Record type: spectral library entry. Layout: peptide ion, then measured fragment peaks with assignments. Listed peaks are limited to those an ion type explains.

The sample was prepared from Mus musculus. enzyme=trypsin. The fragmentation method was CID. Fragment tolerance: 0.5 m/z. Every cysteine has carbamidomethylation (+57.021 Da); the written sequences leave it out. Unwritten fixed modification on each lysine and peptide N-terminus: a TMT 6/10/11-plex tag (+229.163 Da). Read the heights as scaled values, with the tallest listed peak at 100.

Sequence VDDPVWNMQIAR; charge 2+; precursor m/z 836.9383
Mz=329.35 ab=8 assignment=b1
Mz=444.18 ab=14 assignment=b2
Mz=487.20 ab=5 assignment=y4
Mz=559.21 ab=74 assignment=b3
Mz=560.25 ab=5 assignment=b3 isotope
Mz=755.19 ab=7 assignment=b5
Mz=827.94 ab=10 assignment=p-H2O²⁺
Mz=918.34 ab=14 assignment=y7
Mz=1114.60 ab=100 assignment=y9
Mz=1229.58 ab=19 assignment=y10
Estimated confidence: 0.99